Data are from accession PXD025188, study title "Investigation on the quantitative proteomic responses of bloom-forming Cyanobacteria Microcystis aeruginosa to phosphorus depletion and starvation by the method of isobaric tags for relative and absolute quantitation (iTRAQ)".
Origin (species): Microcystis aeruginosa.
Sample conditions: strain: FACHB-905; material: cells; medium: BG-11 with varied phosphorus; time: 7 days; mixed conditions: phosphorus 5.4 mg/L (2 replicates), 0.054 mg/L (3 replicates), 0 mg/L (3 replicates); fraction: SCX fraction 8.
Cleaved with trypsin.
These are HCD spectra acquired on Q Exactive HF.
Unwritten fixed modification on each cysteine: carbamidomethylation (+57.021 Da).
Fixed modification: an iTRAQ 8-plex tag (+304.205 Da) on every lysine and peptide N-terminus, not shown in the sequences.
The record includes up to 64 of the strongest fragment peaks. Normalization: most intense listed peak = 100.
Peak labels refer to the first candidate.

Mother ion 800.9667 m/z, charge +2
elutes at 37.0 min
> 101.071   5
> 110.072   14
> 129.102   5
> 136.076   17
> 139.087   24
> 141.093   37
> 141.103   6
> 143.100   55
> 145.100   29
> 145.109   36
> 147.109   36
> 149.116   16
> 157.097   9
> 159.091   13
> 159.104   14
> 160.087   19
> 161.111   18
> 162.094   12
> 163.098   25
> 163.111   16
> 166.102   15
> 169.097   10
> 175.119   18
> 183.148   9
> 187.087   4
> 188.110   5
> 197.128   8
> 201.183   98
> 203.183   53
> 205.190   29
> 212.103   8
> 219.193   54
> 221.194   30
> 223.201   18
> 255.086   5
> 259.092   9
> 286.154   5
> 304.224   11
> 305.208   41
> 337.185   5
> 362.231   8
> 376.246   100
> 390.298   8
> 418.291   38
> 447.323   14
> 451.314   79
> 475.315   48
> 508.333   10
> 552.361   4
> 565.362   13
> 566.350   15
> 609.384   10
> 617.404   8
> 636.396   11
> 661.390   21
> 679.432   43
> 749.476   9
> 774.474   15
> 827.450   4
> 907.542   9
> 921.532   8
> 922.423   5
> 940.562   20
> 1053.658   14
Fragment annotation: 159.091 -> imm W, 305.208 -> cleaved tag, 376.246 -> b1, 447.323 -> a2, 451.314 -> y1, 475.315 -> b2, 661.390 -> b3, 774.474 -> b4, 827.450 -> y4, 921.532 -> b5
Top candidate: AVWLFNDK
ID confidence: 0.98
Chemical formula: C62[13C]14H117N17[15N]2O18 | Error: -2.9 ppm | Intensity explained: 25% | Cleavages seen: 6 of 7 | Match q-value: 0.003 | Protein match: Uncharacterized protein (MAE_45800, B0JUF4) | Residues: 62-69 | Neutral mass: 1599.919 Da | Stretches of unproven order: N6-D7